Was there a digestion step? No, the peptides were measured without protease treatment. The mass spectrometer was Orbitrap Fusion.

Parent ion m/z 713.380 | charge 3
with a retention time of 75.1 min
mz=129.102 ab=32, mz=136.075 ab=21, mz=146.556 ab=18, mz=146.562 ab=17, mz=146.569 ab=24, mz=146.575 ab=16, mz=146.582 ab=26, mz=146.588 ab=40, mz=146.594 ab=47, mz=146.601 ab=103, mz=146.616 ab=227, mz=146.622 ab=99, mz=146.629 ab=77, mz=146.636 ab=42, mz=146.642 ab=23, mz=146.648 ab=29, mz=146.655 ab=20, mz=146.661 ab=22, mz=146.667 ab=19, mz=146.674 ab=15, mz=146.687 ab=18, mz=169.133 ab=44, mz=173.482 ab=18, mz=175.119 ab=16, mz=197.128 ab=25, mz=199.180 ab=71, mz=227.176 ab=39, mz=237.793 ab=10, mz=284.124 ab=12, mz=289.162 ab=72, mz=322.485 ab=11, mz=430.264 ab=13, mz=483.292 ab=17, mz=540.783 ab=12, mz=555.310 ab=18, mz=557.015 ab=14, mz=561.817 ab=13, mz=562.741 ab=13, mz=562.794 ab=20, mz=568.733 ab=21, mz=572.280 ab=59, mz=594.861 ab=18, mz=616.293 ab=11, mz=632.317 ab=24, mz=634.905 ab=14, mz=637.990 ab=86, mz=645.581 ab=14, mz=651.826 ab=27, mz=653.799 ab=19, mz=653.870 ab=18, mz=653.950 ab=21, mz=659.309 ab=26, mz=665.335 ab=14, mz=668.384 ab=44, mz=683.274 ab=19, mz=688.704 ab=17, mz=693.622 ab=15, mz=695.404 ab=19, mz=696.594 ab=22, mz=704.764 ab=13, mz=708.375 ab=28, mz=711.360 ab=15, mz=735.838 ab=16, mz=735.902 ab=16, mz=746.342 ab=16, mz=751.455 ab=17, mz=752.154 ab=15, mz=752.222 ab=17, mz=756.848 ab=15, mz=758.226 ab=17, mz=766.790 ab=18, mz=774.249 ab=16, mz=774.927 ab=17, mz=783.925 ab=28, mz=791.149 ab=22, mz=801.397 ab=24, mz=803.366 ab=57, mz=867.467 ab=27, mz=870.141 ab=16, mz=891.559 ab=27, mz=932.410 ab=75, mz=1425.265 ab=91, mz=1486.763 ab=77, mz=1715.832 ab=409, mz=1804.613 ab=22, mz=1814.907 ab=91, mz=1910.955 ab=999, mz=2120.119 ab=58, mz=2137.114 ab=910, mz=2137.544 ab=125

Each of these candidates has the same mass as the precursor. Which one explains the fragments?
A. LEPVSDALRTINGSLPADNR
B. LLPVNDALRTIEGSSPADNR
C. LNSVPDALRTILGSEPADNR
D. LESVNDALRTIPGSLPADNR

LLPVNDALRTIEGSSPADNR, choice B.

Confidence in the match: 0.99
Labelled peaks:
1715.832	y16
1814.907	y17
637.990	y18 3+
1486.763	y14
932.410	y9
289.162	y2
199.180	a2
572.280	y5
803.366	y8
668.384	b12 2+
227.176	b2
783.925	b15 2+
708.375	y13 2+
651.826	y12 2+
659.309	y6
801.397	y15 2+
594.861	b11-H2O 2+
774.927	b15-H2O 2+
746.342	y7
175.119	y1
284.124	internal-PAD